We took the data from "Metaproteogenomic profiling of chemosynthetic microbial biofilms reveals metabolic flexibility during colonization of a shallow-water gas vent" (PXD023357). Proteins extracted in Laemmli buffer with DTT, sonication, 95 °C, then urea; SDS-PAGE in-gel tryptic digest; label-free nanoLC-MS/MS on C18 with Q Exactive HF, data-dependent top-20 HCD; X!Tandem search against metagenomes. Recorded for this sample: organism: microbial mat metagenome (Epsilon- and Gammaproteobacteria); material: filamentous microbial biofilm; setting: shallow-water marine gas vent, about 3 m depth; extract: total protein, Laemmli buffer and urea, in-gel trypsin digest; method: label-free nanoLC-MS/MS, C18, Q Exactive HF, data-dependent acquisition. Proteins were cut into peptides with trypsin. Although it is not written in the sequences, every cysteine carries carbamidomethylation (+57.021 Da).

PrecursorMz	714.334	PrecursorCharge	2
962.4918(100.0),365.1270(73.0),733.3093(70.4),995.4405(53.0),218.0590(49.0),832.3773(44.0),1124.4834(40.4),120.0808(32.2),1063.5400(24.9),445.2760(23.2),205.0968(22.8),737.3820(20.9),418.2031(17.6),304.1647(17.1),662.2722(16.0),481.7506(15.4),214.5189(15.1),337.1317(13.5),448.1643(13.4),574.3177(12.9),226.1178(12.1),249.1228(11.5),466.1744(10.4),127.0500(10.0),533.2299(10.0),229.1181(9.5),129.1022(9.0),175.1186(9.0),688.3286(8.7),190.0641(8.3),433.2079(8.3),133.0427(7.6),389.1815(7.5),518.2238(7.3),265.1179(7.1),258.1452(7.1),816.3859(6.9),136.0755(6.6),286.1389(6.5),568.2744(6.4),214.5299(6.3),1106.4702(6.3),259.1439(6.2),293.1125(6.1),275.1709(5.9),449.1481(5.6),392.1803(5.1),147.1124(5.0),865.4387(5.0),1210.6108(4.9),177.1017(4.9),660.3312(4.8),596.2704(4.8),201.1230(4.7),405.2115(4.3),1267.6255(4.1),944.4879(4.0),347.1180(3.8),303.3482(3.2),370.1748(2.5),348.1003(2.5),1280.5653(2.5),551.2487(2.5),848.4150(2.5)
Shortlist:
* CGFTPQYEGLQK - 99%
Modifications: only the fixed ones | Molecular formula: C63H94N16O20S | Intensity explained: 58% | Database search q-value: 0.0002 | Observed mass: 1426.653 Da | Order not fixed by the main ion series: G9-L10
Annotated peaks: 120.0808 immonium F; 129.1022 y_1-H2O; 133.0427 a_1; 136.0755 immonium Y; 147.1124 y_1; 177.1017 GF-CO internal; 190.0641 a_2; 205.0968 GF internal; 218.0590 b_2; 226.1178 PQ internal; 249.1228 FT internal; 258.1452 y_2-NH3; 265.1179 YE-CO internal; 275.1709 y_2; 293.1125 YE internal; 337.1317 a_3; 347.1180 b_3-H2O; 365.1270 b_3; 389.1815 PQY internal; 445.2760 y_4; 448.1643 b_4-H2O; 466.1744 b_4; 481.7506 y_8²⁺; 518.2238 PQYE internal; 574.3177 y_5; 688.3286 PQYEGL internal; 737.3820 y_6; 848.4150 y_7-NH3; 865.4387 y_7; 944.4879 y_8-H2O; 962.4918 y_8; 1063.5400 y_9; 1210.6108 y_10; 1267.6255 y_11